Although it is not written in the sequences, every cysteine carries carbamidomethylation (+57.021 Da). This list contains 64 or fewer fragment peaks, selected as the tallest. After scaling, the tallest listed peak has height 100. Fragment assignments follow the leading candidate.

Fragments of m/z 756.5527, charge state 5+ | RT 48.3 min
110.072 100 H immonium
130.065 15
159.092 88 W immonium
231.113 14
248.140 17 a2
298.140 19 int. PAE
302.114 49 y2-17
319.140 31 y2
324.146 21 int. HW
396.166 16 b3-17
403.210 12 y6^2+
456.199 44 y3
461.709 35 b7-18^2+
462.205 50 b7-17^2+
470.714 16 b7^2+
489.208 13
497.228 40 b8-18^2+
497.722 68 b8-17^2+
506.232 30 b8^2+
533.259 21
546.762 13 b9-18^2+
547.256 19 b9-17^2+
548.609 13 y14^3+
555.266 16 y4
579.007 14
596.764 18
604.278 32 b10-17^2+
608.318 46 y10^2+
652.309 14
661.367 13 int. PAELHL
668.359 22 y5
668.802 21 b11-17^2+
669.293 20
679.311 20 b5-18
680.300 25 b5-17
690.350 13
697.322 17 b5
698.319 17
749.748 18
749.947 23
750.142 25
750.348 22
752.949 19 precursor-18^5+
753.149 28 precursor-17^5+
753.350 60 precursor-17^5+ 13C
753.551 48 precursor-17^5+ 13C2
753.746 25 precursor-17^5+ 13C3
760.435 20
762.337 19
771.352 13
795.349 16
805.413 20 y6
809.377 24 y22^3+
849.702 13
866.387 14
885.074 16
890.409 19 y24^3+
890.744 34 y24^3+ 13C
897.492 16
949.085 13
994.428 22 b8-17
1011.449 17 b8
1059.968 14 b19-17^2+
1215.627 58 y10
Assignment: QFHFHWGAVNEGGSEHTVDGHAYPAELHLVHWN
Confidence: good
Monoisotopic mass: 3777.7250 Da | Error: +0.6 ppm | Explained intensity: 77% | Backbone bonds with an ion: 12 of 32 | Protein match: Carbonic anhydrase 5A, mitochondrial (CA5A, P35218) | Species: Homo sapiens | Neutral mass: 3777.727 Da | Residues the ladder does not order: Q1-H5, W6-G7, N10-E11, G12-D19, G20-Y23, P24-L27, W32-N33

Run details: Species sampled: Homo sapiens. Fragmentation was done with HCD.